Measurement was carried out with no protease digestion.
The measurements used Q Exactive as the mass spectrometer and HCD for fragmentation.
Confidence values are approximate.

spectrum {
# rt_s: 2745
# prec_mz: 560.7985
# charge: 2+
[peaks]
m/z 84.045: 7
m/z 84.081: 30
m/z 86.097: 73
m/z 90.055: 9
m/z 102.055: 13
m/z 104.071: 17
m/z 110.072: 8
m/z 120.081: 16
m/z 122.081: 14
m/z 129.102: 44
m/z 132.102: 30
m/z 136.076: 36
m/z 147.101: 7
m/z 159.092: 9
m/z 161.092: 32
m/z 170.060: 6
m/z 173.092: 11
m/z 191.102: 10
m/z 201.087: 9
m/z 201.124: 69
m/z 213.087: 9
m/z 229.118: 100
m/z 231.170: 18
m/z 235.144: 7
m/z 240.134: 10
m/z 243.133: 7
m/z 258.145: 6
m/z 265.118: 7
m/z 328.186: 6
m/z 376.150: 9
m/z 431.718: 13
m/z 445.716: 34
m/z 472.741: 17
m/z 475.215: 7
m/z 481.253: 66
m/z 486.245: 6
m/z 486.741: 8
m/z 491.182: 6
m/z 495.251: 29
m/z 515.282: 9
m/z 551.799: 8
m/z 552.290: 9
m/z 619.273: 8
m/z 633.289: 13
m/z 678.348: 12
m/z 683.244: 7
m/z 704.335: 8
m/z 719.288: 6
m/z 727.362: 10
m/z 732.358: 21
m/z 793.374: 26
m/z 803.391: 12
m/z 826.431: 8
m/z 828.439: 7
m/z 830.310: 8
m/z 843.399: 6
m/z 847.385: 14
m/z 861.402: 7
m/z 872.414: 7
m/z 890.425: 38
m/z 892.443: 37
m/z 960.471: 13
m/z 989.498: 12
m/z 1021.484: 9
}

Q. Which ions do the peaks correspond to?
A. y1 +L = 132.102, y2 +V = 231.170, b2 +KE = 258.145, b4 +KE = 515.282, b6 +PD = 727.362, b7 +Y = 890.425, b7²⁺ = 445.716, b8 +V = 989.498, b8²⁺ = 495.251, b2-H2O = 240.134, b7-H2O = 872.414, b8-H2O²⁺ = 486.245, b8-NH3²⁺ = 486.741, prec-NH3²⁺ = 552.290, internal PDY = 376.150, internal PDYV = 475.215, imm E-H2O = 84.045, imm K-NH3 = 84.081, imm L/I = 86.097, imm E = 102.055, imm Y = 136.076

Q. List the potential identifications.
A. KEKEPDYVL (prob. 99%)
Looks chimeric with: VEVDM[Oxidation]EKIAA (2+, m/z 560.78): y1 = 90.055, y2 = 161.092, b2 = 229.118, b3 = 328.186, y6 = 678.348, b6 = 719.288, y7 = 793.374, b7 = 847.385, y8 = 892.443, b8 = 960.471, y9 = 1021.484